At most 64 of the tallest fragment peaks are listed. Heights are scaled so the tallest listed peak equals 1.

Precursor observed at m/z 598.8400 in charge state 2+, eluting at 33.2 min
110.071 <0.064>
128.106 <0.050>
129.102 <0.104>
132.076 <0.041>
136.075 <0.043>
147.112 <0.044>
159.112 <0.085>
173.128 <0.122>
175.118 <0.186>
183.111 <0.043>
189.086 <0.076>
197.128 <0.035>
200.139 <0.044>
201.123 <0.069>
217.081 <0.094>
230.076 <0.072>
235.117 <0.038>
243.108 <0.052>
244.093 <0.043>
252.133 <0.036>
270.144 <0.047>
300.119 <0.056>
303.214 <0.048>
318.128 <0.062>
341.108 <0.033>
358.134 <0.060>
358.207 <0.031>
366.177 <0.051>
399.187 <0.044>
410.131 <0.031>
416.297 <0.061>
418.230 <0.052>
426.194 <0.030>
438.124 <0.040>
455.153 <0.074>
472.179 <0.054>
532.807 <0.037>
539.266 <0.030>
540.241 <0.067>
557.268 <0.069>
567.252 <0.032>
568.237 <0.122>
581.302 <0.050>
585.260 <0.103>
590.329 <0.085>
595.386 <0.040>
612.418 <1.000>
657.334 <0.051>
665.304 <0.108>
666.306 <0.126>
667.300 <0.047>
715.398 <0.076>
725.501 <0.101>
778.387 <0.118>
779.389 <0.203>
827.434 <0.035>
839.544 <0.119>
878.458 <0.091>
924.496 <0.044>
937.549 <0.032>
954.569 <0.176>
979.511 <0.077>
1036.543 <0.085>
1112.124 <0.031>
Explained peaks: 175.118 -> y1, 303.214 -> y2, 416.297 -> y3, 612.418 -> y5, 725.501 -> y6, 839.544 -> y7, 954.569 -> y8, 243.108 -> b3, 358.134 -> b4, 472.179 -> b5, 585.260 -> b6, 595.386 -> y5-NH3, 937.549 -> y8-NH3, 341.108 -> b4-NH3, 455.153 -> b5-NH3, 567.252 -> b6-H2O, 568.237 -> b6-NH3, 557.268 -> a6, 590.329 -> parent-NH3++, 197.128 -> internal PV, 230.076 -> internal DN, 244.093 -> internal QD
First choice: GGQDNIPVLKR
Estimated confidence: 99%
Could also be: n/a
Modified residues: none
Chemical formula: C51H89N17O16
Monoisotopic mass: 1195.6673 Da
Matched intensity: 49%
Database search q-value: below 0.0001
Source protein: Sodium/potassium-transporting ATPase subunit alpha-3 (ATP1A3, P13637)
Position in protein: 425-435
Protein's organism: Homo sapiens
Residues the ladder does not order: G1-Q3, P7-V8

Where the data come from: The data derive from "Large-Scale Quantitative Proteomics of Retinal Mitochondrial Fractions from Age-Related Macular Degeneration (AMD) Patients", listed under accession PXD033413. Taxon: Homo sapiens. The sample: material: retinal pigment epithelium, organelle-enriched fraction; clinical group: no AMD (Minnesota Grading System stage 1). Cleavage enzyme: trypsin. The spectra were recorded on Orbitrap Fusion Lumos.